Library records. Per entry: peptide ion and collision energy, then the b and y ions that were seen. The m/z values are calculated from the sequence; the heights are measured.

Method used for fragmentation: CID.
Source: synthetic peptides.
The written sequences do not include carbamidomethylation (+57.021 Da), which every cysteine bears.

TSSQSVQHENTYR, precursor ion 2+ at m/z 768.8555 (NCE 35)
276.119 22 b3, 474.220 65 y7 2+, 491.210 43 b5, 492.723 33 b9 2+, 553.273 434 y4, 567.270 109 y9 2+, 600.268 33 b11 2+, 674.816 977 y11 2+, 682.315 554 y5, 718.337 239 b7,
819.374 999 y6, 855.396 130 b8, 947.433 890 y7, 984.438 271 b9, 1046.501 380 y8, 1098.481 185 b10, 1133.533 369 y9, 1199.529 43 b11, 1362.592 87 b12

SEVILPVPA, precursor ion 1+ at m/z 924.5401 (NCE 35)
316.150 40 b3, 383.229 260 y4, 429.234 80 b4, 496.313 70 y5, 542.318 260 b5, 609.397 30 y6, 639.371 70 b6, 708.465 20 y7, 738.440 999 b7, 835.492 20 b8

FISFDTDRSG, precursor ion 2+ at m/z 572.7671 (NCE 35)
261.160 210 b2, 319.172 20 y3, 348.192 60 b3, 434.199 50 y4, 442.691 40 y8 2+, 491.735 50 b8 2+, 495.260 50 b4, 499.233 40 y9 2+, 535.247 230 y5, 610.287 50 b5,
650.274 160 y6, 711.335 30 b6, 797.342 160 y7, 826.362 10 b7, 884.374 999 y8, 982.463 50 b8, 997.458 20 y9

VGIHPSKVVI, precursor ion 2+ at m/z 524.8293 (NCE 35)
231.170 110 y2, 270.181 10 b3, 330.239 20 y3, 360.214 20 b7 2+, 390.242 320 y7 2+, 407.240 430 b4, 409.748 190 b8 2+, 446.784 50 y8 2+, 458.334 30 y4, 459.282 999 b9 2+,
475.295 60 y9 2+, 504.293 20 b5, 545.366 20 y5, 591.325 20 b6, 642.419 440 y6, 719.420 150 b7, 779.477 60 y7, 818.488 230 b8, 917.557 90 b9